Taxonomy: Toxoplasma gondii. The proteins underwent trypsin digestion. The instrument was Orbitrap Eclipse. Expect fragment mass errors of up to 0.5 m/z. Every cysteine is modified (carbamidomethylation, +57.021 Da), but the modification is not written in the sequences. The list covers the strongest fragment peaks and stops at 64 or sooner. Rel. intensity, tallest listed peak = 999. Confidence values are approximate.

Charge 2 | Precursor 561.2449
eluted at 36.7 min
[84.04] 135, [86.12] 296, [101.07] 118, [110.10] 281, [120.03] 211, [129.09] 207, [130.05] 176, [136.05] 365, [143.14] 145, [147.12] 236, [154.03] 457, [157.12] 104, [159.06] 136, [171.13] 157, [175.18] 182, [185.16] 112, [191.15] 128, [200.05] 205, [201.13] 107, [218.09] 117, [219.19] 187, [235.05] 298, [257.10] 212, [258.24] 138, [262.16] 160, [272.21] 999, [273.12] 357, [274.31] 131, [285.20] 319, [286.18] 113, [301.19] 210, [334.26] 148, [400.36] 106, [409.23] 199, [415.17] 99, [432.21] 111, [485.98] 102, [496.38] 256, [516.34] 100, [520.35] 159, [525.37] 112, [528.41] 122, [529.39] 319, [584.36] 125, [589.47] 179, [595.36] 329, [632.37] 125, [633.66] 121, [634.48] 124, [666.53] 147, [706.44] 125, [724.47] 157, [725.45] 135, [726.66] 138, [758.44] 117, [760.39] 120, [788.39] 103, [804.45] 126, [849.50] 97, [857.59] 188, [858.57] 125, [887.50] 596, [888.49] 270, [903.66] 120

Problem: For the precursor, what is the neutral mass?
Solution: Computed: 1120.475 Da. Method: (m/z − 1.00728) × 2.

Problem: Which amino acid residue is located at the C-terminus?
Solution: Lysine [K].

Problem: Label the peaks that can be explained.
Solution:
147.12: y(1) +K
262.16: y(2) +D
409.23: y(3) +F
496.38: y(4) +S
595.36: y(5) +V
724.47: y(6) +E
887.50: y(7) +Y
235.05: b(2) +SM[+15.9949]
129.09: y(1)-18
120.03: imm F
136.05: imm Y
888.49: y(7) M+1

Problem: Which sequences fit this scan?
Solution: SM[+15.9949]YEVSFDK
Estimated probability: 99%
Other contenders: none

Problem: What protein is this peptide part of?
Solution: Eukaryotic porin, putative (TGME49_218280, A0A125YIH2), residues 277 to 285.

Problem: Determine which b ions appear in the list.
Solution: b2.

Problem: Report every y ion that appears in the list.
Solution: y1, y2, y3, y4, y5, y6 and y7.